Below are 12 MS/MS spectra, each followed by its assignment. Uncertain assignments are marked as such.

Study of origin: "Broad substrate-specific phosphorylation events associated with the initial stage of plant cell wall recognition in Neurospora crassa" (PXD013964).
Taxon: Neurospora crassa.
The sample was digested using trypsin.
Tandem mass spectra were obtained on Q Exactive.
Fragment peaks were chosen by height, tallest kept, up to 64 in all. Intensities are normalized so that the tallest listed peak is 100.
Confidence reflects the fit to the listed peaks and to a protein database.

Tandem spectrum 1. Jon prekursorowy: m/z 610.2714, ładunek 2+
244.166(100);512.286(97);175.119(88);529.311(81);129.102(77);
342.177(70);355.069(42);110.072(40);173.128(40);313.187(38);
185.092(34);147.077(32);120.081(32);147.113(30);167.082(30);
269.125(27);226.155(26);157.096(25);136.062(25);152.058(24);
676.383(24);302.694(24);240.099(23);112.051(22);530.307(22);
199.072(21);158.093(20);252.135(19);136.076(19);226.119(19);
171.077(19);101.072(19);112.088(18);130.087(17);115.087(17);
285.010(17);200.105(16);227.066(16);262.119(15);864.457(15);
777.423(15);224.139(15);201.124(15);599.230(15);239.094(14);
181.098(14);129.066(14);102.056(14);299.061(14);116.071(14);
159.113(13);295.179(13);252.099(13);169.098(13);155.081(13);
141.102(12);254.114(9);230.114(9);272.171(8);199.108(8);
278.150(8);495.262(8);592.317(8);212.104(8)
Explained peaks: 175.119 [y1], 529.311 [y5], 676.383 [y6], 777.423 [y7], 864.457 [y8], 158.093 [y1-NH3], 512.286 [y5-NH3], 112.088 [immonium R-NH3], 120.081 [immonium F]
Best hit: S(ph)STSTFPGTVR (confidence 0.50) or SS(ph)TSTFPGTVR (confidence 0.30) or SST(ph)STFPGTVR (confidence 0.15)
Localization is not certain.

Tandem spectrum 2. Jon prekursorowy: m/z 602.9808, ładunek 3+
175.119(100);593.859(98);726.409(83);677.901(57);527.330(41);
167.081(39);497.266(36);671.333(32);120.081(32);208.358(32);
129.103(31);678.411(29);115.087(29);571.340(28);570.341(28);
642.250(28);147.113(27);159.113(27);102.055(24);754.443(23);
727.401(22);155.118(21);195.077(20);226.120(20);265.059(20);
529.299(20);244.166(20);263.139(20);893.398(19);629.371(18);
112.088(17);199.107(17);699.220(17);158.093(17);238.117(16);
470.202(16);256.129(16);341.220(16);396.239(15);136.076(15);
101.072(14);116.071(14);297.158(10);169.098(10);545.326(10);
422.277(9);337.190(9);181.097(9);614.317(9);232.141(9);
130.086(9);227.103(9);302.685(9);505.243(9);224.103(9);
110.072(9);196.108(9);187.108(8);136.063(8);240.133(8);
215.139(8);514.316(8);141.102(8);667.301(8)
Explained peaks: 175.119 [y1], 545.326 [y10 2+], 593.859 [y11 2+], 629.371 [y12 2+], 677.901 [y13 2+], 158.093 [y1-NH3], 238.117 [internal SPA-H2O], 256.129 [internal SPA], 112.088 [immonium R-NH3]
Best hit: ST(ph)PSPAPTGPLPRPPVR (confidence 0.40) or STPS(ph)PAPTGPLPRPPVR (confidence 0.30) or S(ph)TPSPAPTGPLPRPPVR (confidence 0.15)
Localization is not certain.

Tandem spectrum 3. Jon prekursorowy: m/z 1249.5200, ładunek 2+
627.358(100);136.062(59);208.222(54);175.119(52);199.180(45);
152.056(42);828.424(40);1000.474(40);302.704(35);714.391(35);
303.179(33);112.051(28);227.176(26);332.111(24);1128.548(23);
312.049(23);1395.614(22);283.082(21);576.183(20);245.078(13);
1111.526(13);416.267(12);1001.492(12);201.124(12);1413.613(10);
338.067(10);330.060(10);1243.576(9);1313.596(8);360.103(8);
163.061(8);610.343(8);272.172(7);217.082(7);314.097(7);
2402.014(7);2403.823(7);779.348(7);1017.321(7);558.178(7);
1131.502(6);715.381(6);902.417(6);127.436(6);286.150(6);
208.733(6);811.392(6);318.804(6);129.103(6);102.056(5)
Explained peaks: 175.119 [y1], 303.179 [y2], 416.267 [y3], 627.358 [y5], 714.391 [y6], 828.424 [y7], 1000.474 [y9], 1128.548 [y10], 1243.576 [y11], 227.176 [b2], 286.150 [y2-NH3], 811.392 [y7-NH3], 1111.526 [y10-NH3], 1413.613 [y13-H3PO4], 199.180 [a2], 201.124 [internal LS], 217.082 [internal SE], 245.078 [internal ED], 314.097 [internal SED-H2O], 332.111 [internal SED], 360.103 [internal DED], 102.056 [immonium E]
Best hit: LLSEDEDGQTS(ph)DQGDNSPNLQR (confidence 0.55) or LLSEDEDGQT(ph)SDQGDNSPNLQR (confidence 0.35) or LLS(ph)EDEDGQTSDQGDNSPNLQR (confidence 0.10)
Localization is not certain.

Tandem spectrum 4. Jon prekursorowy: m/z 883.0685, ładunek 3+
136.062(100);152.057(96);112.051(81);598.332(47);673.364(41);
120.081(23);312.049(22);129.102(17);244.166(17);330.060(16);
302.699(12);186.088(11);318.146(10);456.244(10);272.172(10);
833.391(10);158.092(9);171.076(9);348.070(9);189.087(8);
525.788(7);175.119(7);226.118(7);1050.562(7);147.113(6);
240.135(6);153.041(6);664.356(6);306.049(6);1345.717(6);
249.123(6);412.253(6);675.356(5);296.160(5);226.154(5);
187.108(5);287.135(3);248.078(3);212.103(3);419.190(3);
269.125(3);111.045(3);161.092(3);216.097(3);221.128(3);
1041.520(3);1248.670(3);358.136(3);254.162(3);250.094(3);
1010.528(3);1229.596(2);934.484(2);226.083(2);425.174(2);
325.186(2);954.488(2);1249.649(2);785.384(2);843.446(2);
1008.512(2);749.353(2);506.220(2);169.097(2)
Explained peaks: 147.113 [y1], 244.166 [y2], 412.253 [y4], 1050.562 [y10], 525.788 [y10 2+], 1248.670 [y12], 1345.717 [y13], 673.364 [y13 2+], 186.088 [b2], 287.135 [b3], 129.102 [y1-H2O], 226.154 [y2-H2O], 664.356 [y13-H2O 2+], 269.125 [b3-H2O], 158.092 [a2]
Best hit: NATS(ph)S(ph)PQVTNAAPPTPNQGNKPAPK (confidence 0.55) or NATSS(ph)PQVT(ph)NAAPPTPNQGNKPAPK (confidence 0.25) or NATS(ph)SPQVT(ph)NAAPPTPNQGNKPAPK (confidence 0.10)
Localization is not certain.

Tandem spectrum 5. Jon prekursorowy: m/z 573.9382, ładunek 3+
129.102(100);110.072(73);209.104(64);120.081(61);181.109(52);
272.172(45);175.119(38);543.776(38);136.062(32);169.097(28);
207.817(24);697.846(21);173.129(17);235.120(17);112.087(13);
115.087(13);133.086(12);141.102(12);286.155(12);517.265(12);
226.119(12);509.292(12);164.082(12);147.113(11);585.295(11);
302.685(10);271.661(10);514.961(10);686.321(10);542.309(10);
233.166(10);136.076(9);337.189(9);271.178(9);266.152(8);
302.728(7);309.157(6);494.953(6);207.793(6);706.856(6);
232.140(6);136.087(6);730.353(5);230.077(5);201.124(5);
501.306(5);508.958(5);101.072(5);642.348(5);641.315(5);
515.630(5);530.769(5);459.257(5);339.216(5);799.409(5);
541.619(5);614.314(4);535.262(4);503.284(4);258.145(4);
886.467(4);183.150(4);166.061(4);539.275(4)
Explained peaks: 175.119 [y1], 272.172 [y2], 209.104 [b2], 642.348 [b7], 730.353 [y7-H3PO4], 539.275 [y10-H3PO4 2+], 181.109 [a2], 266.152 [internal PAP], 337.189 [internal APAP], 110.072 [immonium H], 112.087 [immonium R-NH3]
Best hit: HAPAPAPHLS(ph)SNTSPR (confidence 0.45) or HAPAPAPHLSSNTS(ph)PR (confidence 0.30) or HAPAPAPHLSS(ph)NTSPR (confidence 0.15)
Localization is not certain.

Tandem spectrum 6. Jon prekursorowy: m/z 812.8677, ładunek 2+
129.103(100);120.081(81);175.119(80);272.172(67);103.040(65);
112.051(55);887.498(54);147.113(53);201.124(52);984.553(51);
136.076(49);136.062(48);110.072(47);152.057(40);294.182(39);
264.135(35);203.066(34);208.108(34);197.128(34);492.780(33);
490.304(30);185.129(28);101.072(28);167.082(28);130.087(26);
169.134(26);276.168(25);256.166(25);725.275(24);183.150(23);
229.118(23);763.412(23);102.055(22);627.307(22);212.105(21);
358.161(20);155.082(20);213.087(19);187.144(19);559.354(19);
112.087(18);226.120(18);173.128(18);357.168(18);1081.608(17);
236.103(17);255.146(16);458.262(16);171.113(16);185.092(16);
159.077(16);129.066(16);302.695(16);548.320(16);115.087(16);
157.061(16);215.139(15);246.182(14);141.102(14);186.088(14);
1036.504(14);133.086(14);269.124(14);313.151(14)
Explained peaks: 175.119 [y1], 272.172 [y2], 548.320 [y4], 887.498 [y7], 984.553 [y8], 492.780 [y8 2+], 1081.608 [y9], 203.066 [b2], 255.146 [y2-NH3], 102.055 [immonium E], 112.087 [immonium R-NH3], 136.076 [immonium Y]
Best hit: SDSSS(ph)PPPIEYLPR (confidence 0.45) or SDSS(ph)SPPPIEYLPR (confidence 0.35) or SDS(ph)SSPPPIEYLPR (confidence 0.15)
Localization is not certain.

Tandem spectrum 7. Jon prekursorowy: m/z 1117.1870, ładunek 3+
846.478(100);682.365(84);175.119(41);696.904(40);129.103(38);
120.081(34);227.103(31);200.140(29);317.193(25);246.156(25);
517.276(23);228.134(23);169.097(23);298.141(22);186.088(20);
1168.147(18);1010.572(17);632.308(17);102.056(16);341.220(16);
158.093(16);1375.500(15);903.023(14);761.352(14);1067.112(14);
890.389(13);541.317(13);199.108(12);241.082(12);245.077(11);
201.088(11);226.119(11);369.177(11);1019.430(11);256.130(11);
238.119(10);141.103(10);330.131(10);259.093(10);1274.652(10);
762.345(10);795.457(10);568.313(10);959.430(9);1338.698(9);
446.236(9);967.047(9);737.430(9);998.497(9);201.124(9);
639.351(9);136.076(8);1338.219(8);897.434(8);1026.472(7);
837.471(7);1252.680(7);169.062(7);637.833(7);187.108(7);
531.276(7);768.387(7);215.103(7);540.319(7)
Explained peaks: 175.119 [y1], 737.430 [y7], 541.317 [y10 2+], 696.904 [y13 2+], 846.478 [y16 2+], 903.023 [y17 2+], 967.047 [y18 2+], 1010.572 [y19 2+], 1067.112 [y20 2+], 1168.147 [y22 2+], 186.088 [b2], 837.471 [y16-H2O 2+], 1338.219 [y26-H3PO4 2+], 169.062 [b2-NH3], 158.093 [a2], 238.119 [internal GPT-H2O], 256.130 [internal GPT], 102.056 [immonium E]
Best hit: NADEM(ox)GDS(ph)VSDLSQLPTTPTISTRPGPTPLR (confidence 0.80) or NADEM(ox)GDSVS(ph)DLSQLPTTPTISTRPGPTPLR (confidence 0.10)
Localization is not certain.

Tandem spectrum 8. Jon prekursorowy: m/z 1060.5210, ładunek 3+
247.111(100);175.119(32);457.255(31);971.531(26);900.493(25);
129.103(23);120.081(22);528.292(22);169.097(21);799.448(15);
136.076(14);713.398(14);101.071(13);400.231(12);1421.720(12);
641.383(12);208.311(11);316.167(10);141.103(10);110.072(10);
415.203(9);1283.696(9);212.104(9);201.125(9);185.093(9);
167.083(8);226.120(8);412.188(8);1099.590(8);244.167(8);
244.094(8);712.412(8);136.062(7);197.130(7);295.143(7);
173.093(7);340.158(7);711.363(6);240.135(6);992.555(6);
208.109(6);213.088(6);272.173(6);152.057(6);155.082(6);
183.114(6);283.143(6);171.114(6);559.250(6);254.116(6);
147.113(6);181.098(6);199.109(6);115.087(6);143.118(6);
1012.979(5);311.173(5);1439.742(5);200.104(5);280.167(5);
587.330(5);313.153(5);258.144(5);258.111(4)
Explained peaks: 175.119 [y1], 400.231 [y4], 457.255 [y5], 528.292 [y6], 641.383 [y7], 712.412 [y8], 799.448 [y9], 900.493 [y10], 971.531 [y11], 1099.590 [y12], 713.398 [b7], 1439.742 [y16-H3PO4], 183.114 [b2-NH3], 992.555 [b10-H3PO4], 212.104 [internal GPG], 226.120 [internal AGP], 240.135 [internal GIS-H2O], 258.144 [internal GIS], 283.143 [internal AGPG], 295.143 [internal PSQ-H2O], 313.153 [internal PSQ], 101.071 [immonium Q]
Best hit: KAIQNGTPLS(ph)PTLAGISS(ph)PSQATSALAGPGAR (confidence 0.55) or KAIQNGTPLS(ph)PTLAGIS(ph)SPSQATSALAGPGAR (confidence 0.15)
Localization is not certain.

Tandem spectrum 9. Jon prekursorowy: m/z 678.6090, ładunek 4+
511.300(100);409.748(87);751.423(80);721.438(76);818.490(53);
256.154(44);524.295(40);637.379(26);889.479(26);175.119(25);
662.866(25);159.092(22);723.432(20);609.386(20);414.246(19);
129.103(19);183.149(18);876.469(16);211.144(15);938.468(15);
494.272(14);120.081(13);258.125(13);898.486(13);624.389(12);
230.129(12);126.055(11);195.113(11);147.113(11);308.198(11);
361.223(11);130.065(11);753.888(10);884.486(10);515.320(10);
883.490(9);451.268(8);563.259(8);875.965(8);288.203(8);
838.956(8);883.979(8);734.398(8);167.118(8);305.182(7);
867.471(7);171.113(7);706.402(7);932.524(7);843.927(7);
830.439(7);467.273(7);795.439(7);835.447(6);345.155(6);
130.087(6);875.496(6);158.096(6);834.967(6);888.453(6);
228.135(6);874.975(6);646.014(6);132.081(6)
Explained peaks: 175.119 [y1], 414.246 [y4], 511.300 [y5], 256.154 [y5 2+], 624.389 [y6], 721.438 [y7], 361.223 [y7 2+], 818.490 [y8], 409.748 [y8 2+], 467.273 [b5], 524.295 [b6], 637.379 [b7], 751.423 [b8], 494.272 [y5-NH3], 451.268 [y9-H2O 2+], 834.967 [y17-H3PO4 2+], 883.490 [y18-H3PO4 2+], 734.398 [b8-NH3], 662.866 [b14-H3PO4 2+], 898.486 [b19-H3PO4 2+], 938.468 [b19-H2O 2+], 609.386 [a7], 723.432 [a8], 167.118 [internal PP-CO], 171.113 [internal GI], 183.149 [internal PL-CO], 195.113 [internal PP], 211.144 [internal PL], 228.135 [internal IN], 308.198 [internal PPL]
Best hit: RGPVGGINPPPGRS(ph)PTTATPPLPPAAR (confidence 0.80) or RGPVGGINPPPGRSPTTAT(ph)PPLPPAAR (confidence 0.15)
Localization is not certain.

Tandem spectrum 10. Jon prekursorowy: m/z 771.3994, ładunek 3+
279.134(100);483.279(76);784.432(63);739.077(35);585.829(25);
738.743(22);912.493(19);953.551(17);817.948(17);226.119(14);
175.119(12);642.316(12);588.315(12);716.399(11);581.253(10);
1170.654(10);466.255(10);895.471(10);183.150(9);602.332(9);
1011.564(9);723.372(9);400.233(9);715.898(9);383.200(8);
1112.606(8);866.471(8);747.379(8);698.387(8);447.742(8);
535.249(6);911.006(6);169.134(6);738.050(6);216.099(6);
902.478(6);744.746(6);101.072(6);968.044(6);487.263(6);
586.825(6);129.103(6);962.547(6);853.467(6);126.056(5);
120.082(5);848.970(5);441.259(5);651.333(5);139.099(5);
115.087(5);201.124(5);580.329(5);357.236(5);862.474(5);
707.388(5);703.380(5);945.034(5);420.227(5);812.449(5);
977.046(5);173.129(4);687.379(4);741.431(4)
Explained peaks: 175.119 [y1], 400.233 [y3], 487.263 [y4], 588.315 [y5], 687.379 [y6], 784.432 [y7], 912.493 [y8], 1011.564 [y9], 1112.606 [y10], 817.948 [y15 2+], 866.471 [y16 2+], 581.253 [b4], 383.200 [y3-NH3], 895.471 [y8-NH3], 447.742 [y8-H2O 2+], 483.279 [b4-H3PO4], 580.329 [b5-H3PO4], 535.249 [b9-H2O 2+], 602.332 [b11-H3PO4 2+], 642.316 [b11-H2O 2+], 715.898 [b13-H3PO4 2+], 738.743 [precursor-H3PO4 3+], 173.129 [internal SL-CO], 201.124 [internal SL], 216.099 [internal QS], 226.119 [internal PQ], 420.227 [internal PPPQ], 101.072 [immonium Q], 716.399 [b13-H3PO4 2+ iso1], 739.077 [precursor-H3PO4 3+ iso1]
Best hit: SRRT(ph)PPPQSLTVQPVTSPQR (confidence 0.65) or S(ph)RRTPPPQSLTVQPVTSPQR (confidence 0.30)
Localization is not certain.

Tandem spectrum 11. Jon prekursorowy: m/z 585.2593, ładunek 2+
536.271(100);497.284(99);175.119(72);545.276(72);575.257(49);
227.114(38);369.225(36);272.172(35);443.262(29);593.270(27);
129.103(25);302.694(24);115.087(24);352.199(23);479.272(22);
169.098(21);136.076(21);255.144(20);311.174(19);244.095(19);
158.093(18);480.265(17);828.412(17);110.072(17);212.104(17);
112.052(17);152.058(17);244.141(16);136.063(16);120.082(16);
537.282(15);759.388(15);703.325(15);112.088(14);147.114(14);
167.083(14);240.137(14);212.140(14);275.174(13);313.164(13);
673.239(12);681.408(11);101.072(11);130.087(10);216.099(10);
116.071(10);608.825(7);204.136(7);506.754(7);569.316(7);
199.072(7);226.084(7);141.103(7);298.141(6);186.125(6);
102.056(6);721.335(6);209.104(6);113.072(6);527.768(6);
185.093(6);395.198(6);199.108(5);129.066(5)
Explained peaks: 175.119 [y1], 272.172 [y2], 369.225 [y3], 497.284 [y4], 244.141 [b2], 673.239 [b5], 158.093 [y1-NH3], 255.144 [y2-NH3], 352.199 [y3-NH3], 479.272 [y4-H2O], 227.114 [b2-NH3], 313.164 [b3-H3PO4], 575.257 [b5-H3PO4], 536.271 [precursor-H3PO4 2+], 216.099 [internal DQ-CO], 244.095 [internal DQ], 101.072 [immonium Q], 112.088 [immonium R-NH3], 120.082 [immonium F]
Best hit: SRS(ph)FDQPPR (confidence 0.99)

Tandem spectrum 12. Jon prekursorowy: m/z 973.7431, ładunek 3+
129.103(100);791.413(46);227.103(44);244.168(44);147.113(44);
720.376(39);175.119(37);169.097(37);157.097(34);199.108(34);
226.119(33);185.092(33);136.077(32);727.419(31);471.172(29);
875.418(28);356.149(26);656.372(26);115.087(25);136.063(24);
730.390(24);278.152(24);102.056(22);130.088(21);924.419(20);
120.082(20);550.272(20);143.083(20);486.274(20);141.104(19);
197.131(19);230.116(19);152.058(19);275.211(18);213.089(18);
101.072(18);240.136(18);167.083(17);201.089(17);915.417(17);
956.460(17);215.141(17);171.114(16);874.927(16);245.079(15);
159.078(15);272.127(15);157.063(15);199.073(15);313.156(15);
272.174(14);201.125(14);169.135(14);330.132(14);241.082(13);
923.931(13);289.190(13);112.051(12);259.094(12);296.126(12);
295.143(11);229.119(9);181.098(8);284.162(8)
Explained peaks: 147.113 [y1], 289.190 [y3], 550.272 [y5], 720.376 [y7], 791.413 [y8], 143.083 [b2], 272.127 [b3], 129.103 [y1-H2O], 130.088 [y1-NH3], 201.125 [y2-NH3], 486.274 [y5-CH4SO], 727.419 [y8-CH4SO], 115.087 [a2], 102.056 [immonium E]
Best hit: AAEM(ox)KDEEEIS(ph)EPEEDSIAGIM(ox)NAAK (confidence 0.65) or AAEM(ox)KDEEEISEPEEDS(ph)IAGIM(ox)NAAK (confidence 0.25)
Localization is not certain.